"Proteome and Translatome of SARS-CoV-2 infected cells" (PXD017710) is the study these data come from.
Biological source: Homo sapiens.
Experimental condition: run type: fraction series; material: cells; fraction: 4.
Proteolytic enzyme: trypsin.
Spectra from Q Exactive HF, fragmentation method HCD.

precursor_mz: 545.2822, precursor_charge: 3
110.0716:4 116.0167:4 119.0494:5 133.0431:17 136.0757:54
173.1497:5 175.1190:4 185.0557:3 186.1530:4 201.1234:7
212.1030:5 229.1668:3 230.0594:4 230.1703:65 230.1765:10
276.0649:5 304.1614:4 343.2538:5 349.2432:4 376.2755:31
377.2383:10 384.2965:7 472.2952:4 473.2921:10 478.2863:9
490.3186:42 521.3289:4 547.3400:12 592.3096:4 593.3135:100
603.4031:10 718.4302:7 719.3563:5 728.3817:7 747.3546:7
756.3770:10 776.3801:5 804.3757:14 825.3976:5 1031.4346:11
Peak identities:
* 376.2755 = y1 +K(tmt)
* 490.3186 = y2 +N
* 603.4031 = y3 +L
* 718.4302 = y4 +D
* 377.2383 = b1 +(tmt)-F
* 478.2863 = b2 +T
* 593.3135 = b3 +D
* 756.3770 = b4 +Y
* 1031.4346 = b6 +C(cam)D
* 473.2921 = y2-NH3
* 349.2432 = a1
* 728.3817 = a4
* 276.0649 = int C(cam)D
* 133.0431 = imm(C(cam))
* 136.0757 = imm(Y)
* 230.1703 = whole tag
Likeliest peptide: (tmt)-FTDYC(cam)DLNK(tmt) (firm)
Modified residues: a TMT 6/10/11-plex tag on the N-terminus, carbamidomethylation on C5 and a TMT 6/10/11-plex tag on K9
Chemical formula: C67[13C]8H114N14[15N]2O22S
Cleavages seen: 8 of 8
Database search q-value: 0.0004
Protein match: SPARC-related modular calcium-binding protein 1 (SMOC1, Q9H4F8)
Residues: 404-412
Organism: Homo sapiens